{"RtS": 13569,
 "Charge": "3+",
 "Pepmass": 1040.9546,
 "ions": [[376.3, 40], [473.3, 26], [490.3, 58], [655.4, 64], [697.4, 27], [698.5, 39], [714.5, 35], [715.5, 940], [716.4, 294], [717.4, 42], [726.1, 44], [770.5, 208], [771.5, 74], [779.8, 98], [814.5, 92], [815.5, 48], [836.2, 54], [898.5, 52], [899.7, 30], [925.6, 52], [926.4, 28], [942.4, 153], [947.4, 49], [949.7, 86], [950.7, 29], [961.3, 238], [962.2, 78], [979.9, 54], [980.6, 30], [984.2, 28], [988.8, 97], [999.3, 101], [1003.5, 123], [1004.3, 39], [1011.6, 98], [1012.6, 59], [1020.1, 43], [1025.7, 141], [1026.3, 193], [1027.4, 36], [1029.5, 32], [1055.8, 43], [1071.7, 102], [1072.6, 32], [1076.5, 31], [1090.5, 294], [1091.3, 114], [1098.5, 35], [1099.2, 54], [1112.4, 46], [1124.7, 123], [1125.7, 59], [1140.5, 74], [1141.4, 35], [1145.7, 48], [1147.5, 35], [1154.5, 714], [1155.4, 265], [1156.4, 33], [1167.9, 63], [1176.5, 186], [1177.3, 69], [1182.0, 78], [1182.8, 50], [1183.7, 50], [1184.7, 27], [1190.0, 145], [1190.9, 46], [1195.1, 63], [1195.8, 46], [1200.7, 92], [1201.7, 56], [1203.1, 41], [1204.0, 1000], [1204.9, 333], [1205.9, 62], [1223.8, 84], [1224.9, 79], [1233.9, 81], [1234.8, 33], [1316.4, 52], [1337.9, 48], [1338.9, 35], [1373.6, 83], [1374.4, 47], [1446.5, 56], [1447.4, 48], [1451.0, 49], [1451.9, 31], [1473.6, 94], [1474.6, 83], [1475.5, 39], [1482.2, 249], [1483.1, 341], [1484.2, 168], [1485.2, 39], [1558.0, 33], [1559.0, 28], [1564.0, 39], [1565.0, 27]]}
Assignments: 376.3 = y1, 490.3 = y2, 715.5 = y4, 814.5 = y5, 1071.7 = y7, 1200.7 = y8, 1558.0 = y9, 779.8 = y9++, 836.2 = y10++, 949.7 = y12++, 999.3 = y13++, 1055.8 = y14++, 1176.5 = y16++, 1233.9 = y17++, 1003.5 = y20+++, 655.4 = b4, 770.5 = b5, 898.5 = b6, 1011.6 = b7, 1124.7 = b8, 1223.8 = b9, 1337.9 = b10, 1451.0 = b11, 726.1 = b11++, 1564.0 = b12, 961.3 = b13++, 1025.7 = b14++, 1090.5 = b15++, 1154.5 = b16++, 1204.0 = b17++, 1316.4 = b19++, 1373.6 = b20++, 473.3 = y2-NH3, 697.4 = y4-H2O, 925.6 = y6-NH3, 716.4 = y4 13C, 771.5 = b5 13C, 815.5 = y5 13C, 899.7 = b6 13C, 926.4 = y6-NH3 13C, 1012.6 = b7 13C, 1072.6 = y7 13C, 1125.7 = b8 13C, 1201.7 = y8 13C, 1224.9 = b9 13C, 1338.9 = b10 13C, 1451.9 = b11 13C, 1559.0 = y9 13C, 1565.0 = b12 13C
Proposed sequence: [+42.0106]-AALK[+229.1629]DQLIVNLLK[+229.1629]EEQVPQNK[+229.1629]
How sure: 99%
Other contenders: none
Molecular formula: C132[13C]12H245N32[15N]3O40
Theoretical neutral mass: 3119.8527 Da
Error: -3.4 ppm
Matched intensity: 62%
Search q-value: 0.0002

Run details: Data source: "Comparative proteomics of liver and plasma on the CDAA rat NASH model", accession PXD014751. The sample material stems from Rattus norvegicus. Sample conditions: strain: Han Wistar (RjHan:WI); time: 12 weeks on diet; diet: CDAA and CSAA animals mixed in one TMT plex. The protease used was trypsin. The mass spectrometer used was Orbitrap Fusion Lumos, with CID as the fragmentation method. MS2 resolution: low (0.5 m/z tolerance).